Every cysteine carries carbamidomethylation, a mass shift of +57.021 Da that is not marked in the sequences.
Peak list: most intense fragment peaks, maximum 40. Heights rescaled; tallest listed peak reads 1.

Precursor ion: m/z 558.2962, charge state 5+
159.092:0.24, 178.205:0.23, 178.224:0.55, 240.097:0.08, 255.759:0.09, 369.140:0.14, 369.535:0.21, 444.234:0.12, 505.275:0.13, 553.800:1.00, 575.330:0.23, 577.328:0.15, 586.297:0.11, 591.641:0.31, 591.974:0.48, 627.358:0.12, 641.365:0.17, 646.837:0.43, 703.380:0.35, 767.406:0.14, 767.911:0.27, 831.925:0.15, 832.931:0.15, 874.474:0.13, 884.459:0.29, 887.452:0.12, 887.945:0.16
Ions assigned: 505.275 y8(2+), 553.800 y9(2+), 369.535 y9(3+), 646.837 y10(2+), 703.380 y11(2+), 767.406 y12(2+), 831.925 y13(2+), 641.365 b5, 884.459 b7, 887.452 y14-NH3(2+), 832.931 b13-NH3(2+), 159.092 immonium W
Proposed peptides:
  AK(+114.04)VLDWGLQEQLWPHMEALRPR (90%)
Precursor error: +0.3 ppm
Matched intensity: 51%
Bond coverage: 8 of 21
Stretches of unproven order: A1-D5, W6-G7, L8-Q9, H15-R22

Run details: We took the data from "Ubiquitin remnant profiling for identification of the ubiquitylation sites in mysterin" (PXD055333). The sample material stems from Homo sapiens. Proteins were cut into peptides with trypsin. The instrument was Orbitrap Fusion Lumos, and the fragmentation method was HCD.